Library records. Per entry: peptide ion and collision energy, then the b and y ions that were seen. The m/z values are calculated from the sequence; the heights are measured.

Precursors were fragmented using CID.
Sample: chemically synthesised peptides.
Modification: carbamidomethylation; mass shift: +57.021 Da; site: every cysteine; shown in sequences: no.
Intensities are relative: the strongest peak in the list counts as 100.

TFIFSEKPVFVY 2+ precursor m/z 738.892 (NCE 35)
648.3553 -> 100 b11 2+
1196.6350 -> 54 b10
598.8212 -> 28 b10 2+
1115.5771 -> 20 y9
968.5088 -> 19 y8
725.3505 -> 18 b6
362.2074 -> 16 b3
1049.5667 -> 16 b9
624.3392 -> 15 y5
1295.7035 -> 15 b11
509.2758 -> 14 b4
281.1496 -> 13 y2
752.4341 -> 13 y6
249.1234 -> 12 b2
853.4454 -> 10 b7
1228.6613 -> 9 y10
688.3685 -> 8 y11 2+
881.4767 -> 8 y7
614.8342 -> 6 y10 2+
428.2180 -> 4 y3
596.3079 -> 4 b5
525.2869 -> 1 b9 2+

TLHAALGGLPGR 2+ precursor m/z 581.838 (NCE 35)
474.7723 -> 100 y10 2+
556.3202 -> 46 y6
740.4413 -> 34 y8
811.4785 -> 30 y9
607.3562 -> 26 b6
669.4042 -> 24 y7
834.4832 -> 22 b9
329.1932 -> 19 y3
494.2722 -> 18 b5
352.1979 -> 14 b3
499.2987 -> 14 y5
664.3777 -> 13 b7
423.2350 -> 11 b4
721.3992 -> 6 b8
948.5374 -> 5 y10
442.2773 -> 4 y4
466.2716 -> 3 b10 2+
531.3143 -> 2 y11 2+

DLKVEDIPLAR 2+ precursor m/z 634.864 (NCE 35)
813.4465 -> 100 y7
577.3506 -> 87 y10 2+
912.5149 -> 85 y8
456.2929 -> 71 y4
520.8086 -> 69 y9 2+
569.3770 -> 53 y5
684.4039 -> 27 y6
700.3512 -> 24 b6
585.3243 -> 19 b5
357.2133 -> 9 b3
512.2897 -> 5 b9 2+
1040.6099 -> 4 y9
1094.6093 -> 2 b10
359.2401 -> 1 y3
455.7477 -> 1 b8 2+

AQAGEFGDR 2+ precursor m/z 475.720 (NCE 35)
751.3369 -> 100 y7
680.2998 -> 36 y6
200.1030 -> 35 b2
271.1401 -> 17 b3
494.2358 -> 15 y4
457.2041 -> 8 b5
347.1674 -> 7 y3
440.2014 -> 7 y8 2+
604.2725 -> 4 b6
623.2784 -> 4 y5
776.3210 -> 2 b8
175.1190 -> 1 y1
328.1616 -> 1 b4

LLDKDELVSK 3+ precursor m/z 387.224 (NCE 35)
467.2480 -> 100 y8 2+
523.7900 -> 28 y9 2+
227.1754 -> 10 b2
333.2133 -> 6 y3
409.7346 -> 4 y7 2+
234.1448 -> 2 y2
357.6871 -> 2 b6 2+
414.2291 -> 2 b7 2+
446.2973 -> 2 y4
714.3668 -> 2 b6
147.1128 -> 1 y1
690.3668 -> 1 y6

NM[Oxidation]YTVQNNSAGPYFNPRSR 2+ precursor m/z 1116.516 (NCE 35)
985.9770 -> 100 y17 2+
853.9215 -> 75 y15 2+
1093.5537 -> 62 y9
515.3049 -> 38 y4
1036.5323 -> 38 y8
1059.4948 -> 38 y18 2+
1068.4415 -> 38 b9
740.3580 -> 25 y13 2+
867.3665 -> 25 b7
904.4454 -> 25 y16 2+
1164.5908 -> 25 y10
1251.6229 -> 25 y11
526.1966 -> 12 b4
629.3478 -> 12 y5
683.3365 -> 12 y12 2+
1365.6658 -> 12 y12
1717.7275 -> 12 b15

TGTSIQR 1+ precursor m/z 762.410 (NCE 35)
503.2936 -> 100 y4
604.3413 -> 98 y5
661.3628 -> 98 y6
416.2616 -> 85 y3
588.2988 -> 77 b6
460.2402 -> 55 b5
303.1775 -> 50 y2
347.1561 -> 27 b4
260.1241 -> 20 b3

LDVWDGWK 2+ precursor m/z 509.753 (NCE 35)
790.3882 -> 100 y6
691.3198 -> 69 y5
229.1183 -> 34 b2
905.4152 -> 18 y7
390.2136 -> 15 y3
395.6978 -> 14 y6 2+
328.1867 -> 13 b3
629.2930 -> 6 b5
505.2405 -> 4 y4
872.3937 -> 4 b7
333.1921 -> 2 y2

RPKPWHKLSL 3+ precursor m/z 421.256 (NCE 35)
219.1339 -> 100 y2
522.3167 -> 71 b8 2+
254.1611 -> 52 b2
565.8327 -> 52 b9 2+
132.1019 -> 48 y1
401.7272 -> 33 b6 2+
465.7747 -> 29 b7 2+
597.3719 -> 19 y5
333.1977 -> 14 b5 2+
382.2561 -> 14 b3
299.1896 -> 10 y5 2+
440.7556 -> 10 y7 2+
460.3130 -> 10 y4
504.8031 -> 10 y8 2+
553.3295 -> 10 y9 2+
392.2292 -> 5 y6 2+
665.3882 -> 5 b5

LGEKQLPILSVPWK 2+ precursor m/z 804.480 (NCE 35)
939.5662 -> 100 y8
1178.7144 -> 73 b11
430.2449 -> 61 y3
669.3930 -> 55 b6
1180.7089 -> 40 y10
1052.6503 -> 38 y9
654.9055 -> 20 y11 2+
992.6139 -> 19 b9
616.3453 -> 17 y5
556.3090 -> 16 b5
729.4294 -> 14 y6
747.9376 -> 10 y13 2+
1079.6459 -> 10 b10
428.2504 -> 9 b4
719.4268 -> 8 y12 2+
879.5298 -> 8 b8
529.3133 -> 7 y4
300.1554 -> 5 b3
333.1921 -> 5 y2
731.4268 -> 4 b13 2+
766.4457 -> 4 b7
1461.8464 -> 3 b13
638.3872 -> 2 b12 2+
842.5134 -> 2 y7
496.8106 -> 1 b9 2+
589.8608 -> 1 b11 2+
590.8581 -> 1 y10 2+

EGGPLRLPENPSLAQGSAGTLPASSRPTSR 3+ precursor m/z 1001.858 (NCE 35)
1141.0802 -> 100 y23 2+
1197.6222 -> 52 y24 2+
1028.0325 -> 50 y21 2+
949.5101 -> 37 b9
971.0110 -> 33 y20 2+
1063.5531 -> 30 b10
1272.6619 -> 30 b26 2+
460.2514 -> 20 y4
610.3307 -> 15 b6
723.4148 -> 15 b7
479.7569 -> 13 y9 2+
1360.7219 -> 13 b13
1415.2281 -> 13 b29 2+
822.4266 -> 11 y17 2+
916.4685 -> 11 b19 2+
1371.7122 -> 11 b28 2+
1431.7590 -> 11 b14
615.3335 -> 9 y12 2+
922.4847 -> 9 y19 2+
966.9923 -> 9 b20 2+
1229.6597 -> 9 y12
820.4676 -> 7 b8
1247.6378 -> 7 b12
341.1456 -> 4 b4
536.2989 -> 4 y10 2+
616.3525 -> 4 y5
624.3226 -> 4 b12 2+
650.8521 -> 4 y13 2+
694.3680 -> 4 y14 2+
716.3832 -> 4 b14 2+
722.8788 -> 4 y15 2+
786.9081 -> 4 y16 2+
808.9232 -> 4 b16 2+
878.9686 -> 4 y18 2+
1071.5906 -> 4 y10
1092.5538 -> 4 y22 2+
1172.6382 -> 4 y11
1194.6113 -> 4 b25 2+
1275.6727 -> 4 y25 2+
1559.8176 -> 4 b15
586.8228 -> 2 y11 2+
680.8646 -> 2 b13 2+
780.4125 -> 2 b15 2+
852.4392 -> 2 b17 2+
861.4537 -> 2 y8
887.9578 -> 2 b18 2+
1387.7288 -> 2 y14
1444.7502 -> 2 y15
1616.8391 -> 2 b16